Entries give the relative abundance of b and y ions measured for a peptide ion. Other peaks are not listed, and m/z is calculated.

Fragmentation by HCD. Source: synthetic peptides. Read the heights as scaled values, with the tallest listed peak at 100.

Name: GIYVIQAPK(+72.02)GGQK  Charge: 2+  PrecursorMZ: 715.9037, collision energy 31
147.113; 6 [y1+] | 171.113; 16 [b2+]
275.171; 3 [y2+] | 332.193; 4 [y3+]
334.176; 100 [b3+] | 343.695; 2 [y6++]
379.214; 1 [y7++] | 389.214; 19 [y4+]
433.245; 43 [b4+] | 499.785; 3 [y9++]
546.329; 6 [b5+] | 589.330; 5 [y5+]
642.851; 1 [b12++] | 674.387; 1 [b6+]
686.383; 100 [y6+] | 687.393; 23 [y12++]
745.424; 3 [b7+] | 757.420; 69 [y7+]
885.479; 41 [y8+] | 998.563; 55 [y9+]
1097.631; 17 [y10+] | 1260.695; 4 [y11+]

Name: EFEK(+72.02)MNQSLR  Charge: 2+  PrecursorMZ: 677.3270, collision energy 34
175.119; 61 [y1+] | 277.118; 10 [b2+]
288.203; 16 [y2+] | 375.235; 30 [y3+]
474.750; 3 [y7++] | 503.294; 17 [y4+]
617.337; 68 [y5+] | 748.377; 100 [y6+]
948.493; 44 [y7+] | 1077.536; 48 [y8+]

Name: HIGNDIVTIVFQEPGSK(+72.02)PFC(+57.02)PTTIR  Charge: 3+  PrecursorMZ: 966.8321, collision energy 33
175.119; 98 [y1+] | 251.150; 12 [b2+]
288.203; 15 [y2+] | 294.179; 100 [y5++]
375.201; 16 [b7++] | 425.725; 12 [b8++]
537.242; 26 [b5+] | 587.351; 67 [y5+]
650.326; 20 [b6+] | 749.394; 66 [b7+]
850.442; 56 [b8+] | 963.526; 77 [b9+]
1062.594; 91 [b10+] | 1205.099; 35 [b21++]
1239.141; 23 [y21++] | 1335.673; 20 [y11+]
1337.721; 30 [b12+] | 1466.764; 31 [b13+]
1707.870; 12 [b16+]

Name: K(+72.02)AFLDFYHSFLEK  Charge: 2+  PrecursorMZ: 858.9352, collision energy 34
147.113; 21 [y1+] | 272.160; 79 [b2+]
276.155; 16 [y2+] | 389.239; 11 [y3+]
419.229; 100 [b3+] | 532.313; 3 [b4+]
536.308; 8 [y4+] | 623.340; 31 [y5+]
649.824; 3 [y10++] | 723.359; 4 [y11++]
760.399; 29 [y6+] | 794.408; 3 [b6+]
923.462; 18 [y7+] | 1070.531; 18 [y8+]
1094.531; 5 [b8+] | 1181.563; 4 [b9+]
1185.557; 35 [y9+] | 1298.642; 22 [y10+]
1441.715; 4 [b11+] | 1445.710; 23 [y11+]
1516.747; 7 [y12+]

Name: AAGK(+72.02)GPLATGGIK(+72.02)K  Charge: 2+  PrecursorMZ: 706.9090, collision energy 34
143.081; 11 [b2+] | 147.113; 34 [y1+]
200.103; 7 [b3+] | 347.229; 26 [y2+]
400.219; 13 [b4+] | 457.241; 4 [b5+]
478.792; 6 [y9++] | 574.356; 15 [y5+]
675.404; 36 [y6+] | 746.441; 31 [y7+]
859.525; 9 [y8+] | 956.578; 48 [y9+]
1013.599; 100 [y10+] | 1270.737; 5 [y12+]

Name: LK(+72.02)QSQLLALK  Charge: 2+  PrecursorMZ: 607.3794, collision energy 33
147.113; 35 [y1+] | 260.197; 19 [y2+]
314.207; 59 [b2+] | 329.182; 28 [b5++]
331.234; 30 [y3+] | 442.266; 15 [b3+]
444.318; 16 [y4+] | 550.837; 17 [y9++]
557.402; 13 [y5+] | 657.357; 7 [b5+]
685.461; 6 [y6+] | 770.441; 9 [b6+]
772.493; 56 [y7+] | 883.525; 39 [b7+]
900.551; 100 [y8+] | 1100.667; 13 [y9+]

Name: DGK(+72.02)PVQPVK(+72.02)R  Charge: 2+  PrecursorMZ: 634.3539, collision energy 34
173.056; 2 [b2+] | 175.119; 12 [y1+]
373.172; 33 [b3+] | 375.235; 2 [y2+]
448.272; 6 [y7++] | 470.225; 11 [b4+]
474.303; 1 [y3+] | 548.330; 1 [y8++]
569.293; 1 [b5+] | 571.356; 26 [y4+]
699.415; 13 [y5+] | 798.483; 5 [y6+]
895.536; 100 [y7+]

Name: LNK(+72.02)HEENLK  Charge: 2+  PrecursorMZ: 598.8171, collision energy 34
147.113; 100 [y1+] | 228.134; 23 [b2+]
260.197; 27 [y2+] | 374.240; 18 [y3+]
385.196; 17 [y6++] | 428.250; 86 [b3+]
469.222; 10 [b7++] | 485.254; 37 [y7++]
503.282; 22 [y4+] | 525.764; 7 [b8++]
542.275; 52 [y8++] | 565.309; 12 [b4+]
632.325; 46 [y5+] | 694.352; 16 [b5+]
769.384; 96 [y6+] | 823.394; 26 [b6+]
937.437; 46 [b7+] | 969.500; 45 [y7+]
1050.521; 20 [b8+] | 1083.543; 10 [y8+]

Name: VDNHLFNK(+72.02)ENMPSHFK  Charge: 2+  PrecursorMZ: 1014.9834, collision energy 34
147.113; 15 [y1+] | 294.181; 25 [y2+]
431.240; 29 [y3+] | 466.204; 63 [b4+]
579.289; 59 [b5+] | 615.325; 100 [y5+]
726.357; 25 [b6+] | 746.365; 26 [y6+]
860.408; 28 [y7+] | 989.451; 25 [y8+]
1189.567; 18 [y9+] | 1303.610; 35 [y10+]
1450.678; 47 [y11+]

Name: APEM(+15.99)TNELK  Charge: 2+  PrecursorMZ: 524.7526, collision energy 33
147.113; 80 [y1+] | 169.097; 4 [b2+]
260.197; 69 [y2+] | 298.140; 3 [b3+]
389.239; 23 [y3+] | 489.234; 3 [y8++]
503.282; 100 [y4+] | 546.223; 5 [b5+]
604.330; 11 [y5+] | 789.308; 7 [b7+]

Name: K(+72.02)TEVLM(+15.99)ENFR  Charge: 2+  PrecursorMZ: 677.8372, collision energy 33
175.119; 38 [y1+] | 302.171; 69 [b2+]
322.187; 11 [b5++] | 322.187; 11 [y2+]
413.200; 54 [y6++] | 431.214; 68 [b3+]
436.230; 22 [y3+] | 462.734; 2 [y7++]
530.282; 16 [b4+] | 565.273; 34 [y4+]
590.781; 1 [b9++] | 643.366; 2 [b5+]
712.308; 51 [y5+] | 825.392; 92 [y6+]
919.444; 2 [b7+] | 924.461; 57 [y7+]
1053.503; 100 [y8+] | 1154.551; 70 [y9+]

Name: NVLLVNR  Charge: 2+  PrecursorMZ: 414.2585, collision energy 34
175.119; 29 [y1+] | 214.119; 25 [b2+]
289.162; 9 [y2+] | 327.203; 8 [b3+]
388.230; 27 [y3+] | 501.314; 53 [y4+]
614.398; 100 [y5+]

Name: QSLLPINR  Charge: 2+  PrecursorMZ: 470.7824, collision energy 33
175.119; 16 [y1+] | 216.098; 6 [b2+]
250.153; 12 [y4++] | 289.162; 5 [y2+]
306.695; 1 [y5++] | 329.182; 7 [b3+]
402.246; 5 [y3+] | 499.299; 100 [y4+]
612.383; 21 [y5+] | 725.467; 21 [y6+]
812.499; 10 [y7+]